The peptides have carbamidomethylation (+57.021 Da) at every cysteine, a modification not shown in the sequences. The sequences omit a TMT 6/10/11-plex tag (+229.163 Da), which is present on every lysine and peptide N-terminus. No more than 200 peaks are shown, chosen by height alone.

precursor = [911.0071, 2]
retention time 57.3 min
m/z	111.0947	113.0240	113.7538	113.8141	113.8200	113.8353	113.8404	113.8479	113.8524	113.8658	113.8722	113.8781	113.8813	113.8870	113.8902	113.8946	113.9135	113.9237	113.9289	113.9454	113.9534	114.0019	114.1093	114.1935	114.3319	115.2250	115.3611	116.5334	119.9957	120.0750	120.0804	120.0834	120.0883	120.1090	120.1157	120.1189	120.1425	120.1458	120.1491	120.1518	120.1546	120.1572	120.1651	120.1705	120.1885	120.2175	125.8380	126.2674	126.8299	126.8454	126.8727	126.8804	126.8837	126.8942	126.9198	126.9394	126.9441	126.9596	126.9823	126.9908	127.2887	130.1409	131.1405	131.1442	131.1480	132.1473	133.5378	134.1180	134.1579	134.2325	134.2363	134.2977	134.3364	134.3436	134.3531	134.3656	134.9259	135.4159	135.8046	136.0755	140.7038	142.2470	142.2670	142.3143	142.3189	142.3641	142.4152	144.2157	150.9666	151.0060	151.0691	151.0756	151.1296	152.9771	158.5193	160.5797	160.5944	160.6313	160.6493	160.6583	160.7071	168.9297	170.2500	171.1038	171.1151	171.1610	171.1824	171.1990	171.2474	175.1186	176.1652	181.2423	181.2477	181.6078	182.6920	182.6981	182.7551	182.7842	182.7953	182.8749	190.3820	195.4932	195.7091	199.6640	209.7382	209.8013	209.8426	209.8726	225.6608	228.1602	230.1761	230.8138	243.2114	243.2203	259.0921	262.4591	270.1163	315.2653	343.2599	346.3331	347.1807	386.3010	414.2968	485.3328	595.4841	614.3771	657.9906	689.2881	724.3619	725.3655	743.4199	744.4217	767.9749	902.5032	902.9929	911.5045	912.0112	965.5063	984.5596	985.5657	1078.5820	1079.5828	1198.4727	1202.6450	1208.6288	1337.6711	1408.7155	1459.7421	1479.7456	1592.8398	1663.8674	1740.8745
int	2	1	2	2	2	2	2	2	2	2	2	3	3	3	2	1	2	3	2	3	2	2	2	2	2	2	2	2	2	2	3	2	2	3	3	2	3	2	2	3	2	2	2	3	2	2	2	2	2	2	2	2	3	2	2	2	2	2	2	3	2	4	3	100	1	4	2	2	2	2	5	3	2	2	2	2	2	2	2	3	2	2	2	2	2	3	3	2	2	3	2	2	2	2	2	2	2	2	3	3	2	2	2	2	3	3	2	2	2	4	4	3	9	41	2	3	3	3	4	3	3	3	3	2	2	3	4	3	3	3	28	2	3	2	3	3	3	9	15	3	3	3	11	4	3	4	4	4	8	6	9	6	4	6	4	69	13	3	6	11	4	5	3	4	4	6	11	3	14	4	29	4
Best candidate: LAAEELQLPTSTYR (99%)
Modified residues: only the fixed ones
Monoisotopic mass: 1819.9883 Da
Error: +6.2 ppm
Backbone bonds with an ion: 9 of 13
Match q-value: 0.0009
From protein: Formate-dependent phosphoribosylglycinamide formyltransferase (purT, Q8XCJ9)
Species: Escherichia coli
Neutral mass: 1820.000 Da
Fragment matches:
ion	m/z
tag reporter	130.14
tag reporter	131.14
tag reporter	131.14
tag reporter	131.15
tag reporter 13C	132.15
imm Y	136.08
y(1)	175.12
a(1)	315.27
b(1)	343.26
a(2)	386.30
b(2)	414.30
b(3)	485.33
b(4)	614.38
y(6)	724.36
y(6) 13C	725.37
b(5)	743.42
b(5) 13C	744.42
precursor-NH3^2	902.50
y(8)	965.51
b(7)	984.56
y(9)	1078.58
y(9) 13C	1079.58

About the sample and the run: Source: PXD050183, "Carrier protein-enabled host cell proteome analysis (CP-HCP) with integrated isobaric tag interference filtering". The sample was taken from Escherichia coli. The sample: strain: DH5-alpha; material: cell lysate digest; medium: LB broth. The digestion used trypsin. Instrument and fragmentation method: Orbitrap Fusion, HCD.